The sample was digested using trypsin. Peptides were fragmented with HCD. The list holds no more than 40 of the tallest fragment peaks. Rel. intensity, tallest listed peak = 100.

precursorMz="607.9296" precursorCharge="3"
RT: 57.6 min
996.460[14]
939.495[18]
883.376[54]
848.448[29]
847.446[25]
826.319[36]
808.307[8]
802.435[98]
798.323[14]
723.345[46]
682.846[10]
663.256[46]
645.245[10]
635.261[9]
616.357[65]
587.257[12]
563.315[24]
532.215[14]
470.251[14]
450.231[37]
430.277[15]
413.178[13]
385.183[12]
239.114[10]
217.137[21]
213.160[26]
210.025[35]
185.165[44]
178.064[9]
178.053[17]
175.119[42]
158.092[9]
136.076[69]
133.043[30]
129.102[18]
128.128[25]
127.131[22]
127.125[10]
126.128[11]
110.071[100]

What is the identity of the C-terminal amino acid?
Arginine, symbol R.

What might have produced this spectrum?
HSYSGMYLC(cam)C(cam)LSTSR 0.99

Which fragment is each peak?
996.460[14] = y8
939.495[18] = ?
883.376[54] = y7
848.448[29] = ?
847.446[25] = ?
826.319[36] = b7
808.307[8] = b7-18
802.435[98] = ?
798.323[14] = a7
723.345[46] = y6
682.846[10] = ?
663.256[46] = b6
645.245[10] = b6-18
635.261[9] = a6
616.357[65] = ?
587.257[12] = ?
563.315[24] = y5
532.215[14] = b5
470.251[14] = ?
450.231[37] = y4
430.277[15] = ?
413.178[13] = ?
385.183[12] = ?
239.114[10] = ?
217.137[21] = ?
213.160[26] = ?
210.025[35] = ?
185.165[44] = ?
178.064[9] = ?
178.053[17] = ?
175.119[42] = y1
158.092[9] = y1-17
136.076[69] = Imm-Y
133.043[30] = Imm-C(cam)
129.102[18] = ?
128.128[25] = ?
127.131[22] = ?
127.125[10] = ?
126.128[11] = ?
110.071[100] = Imm-H
Another precursor seems to contribute: SSTHWWLAAR [z=2] - b4 413.178, y4 430.277, y5 616.357, y6 802.435, y7 939.495